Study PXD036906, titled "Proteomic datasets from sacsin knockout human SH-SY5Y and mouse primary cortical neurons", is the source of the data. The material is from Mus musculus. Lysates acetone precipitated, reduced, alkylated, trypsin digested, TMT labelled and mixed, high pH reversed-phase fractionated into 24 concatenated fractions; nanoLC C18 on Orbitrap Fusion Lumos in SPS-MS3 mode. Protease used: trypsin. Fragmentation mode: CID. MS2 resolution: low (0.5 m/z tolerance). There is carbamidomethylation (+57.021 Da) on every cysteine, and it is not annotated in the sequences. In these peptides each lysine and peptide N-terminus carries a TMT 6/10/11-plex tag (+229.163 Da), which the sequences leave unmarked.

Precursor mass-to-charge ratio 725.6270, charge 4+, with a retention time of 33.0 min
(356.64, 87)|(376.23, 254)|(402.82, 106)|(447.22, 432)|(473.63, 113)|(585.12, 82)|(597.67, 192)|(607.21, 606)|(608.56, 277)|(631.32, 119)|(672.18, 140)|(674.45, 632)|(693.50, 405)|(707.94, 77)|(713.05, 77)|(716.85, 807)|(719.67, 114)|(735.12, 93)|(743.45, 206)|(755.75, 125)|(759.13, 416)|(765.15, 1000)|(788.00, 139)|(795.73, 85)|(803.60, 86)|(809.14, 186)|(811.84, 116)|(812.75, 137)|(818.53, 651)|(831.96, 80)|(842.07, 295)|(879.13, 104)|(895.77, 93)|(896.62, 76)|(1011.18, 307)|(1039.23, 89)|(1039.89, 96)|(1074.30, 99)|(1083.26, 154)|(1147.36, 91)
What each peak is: 376.23 (y1); 447.22 (y2); 607.21 (y3); 735.12 (y4); 402.82 (b5++); 831.96 (b10++); 895.77 (b11++); 597.67 (b11+++); 1011.18 (b13++); 674.45 (b13+++); 693.50 (b14+++); 1083.26 (b15++); 1147.36 (b16++); 765.15 (b16+++); 818.53 (b17+++)
Peptide candidates:
* RSSEDKQEMLQTEGSQCAK: 99%
Mass error: +0.2 ppm
Intensity explained: 55%
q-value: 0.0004
Protein: V-type proton ATPase subunit H (Atp6v1h, Q8BVE3)
Measured neutral mass: 2898.479 Da
Order taken from the database: R1-D5, K6-L10, T12-E13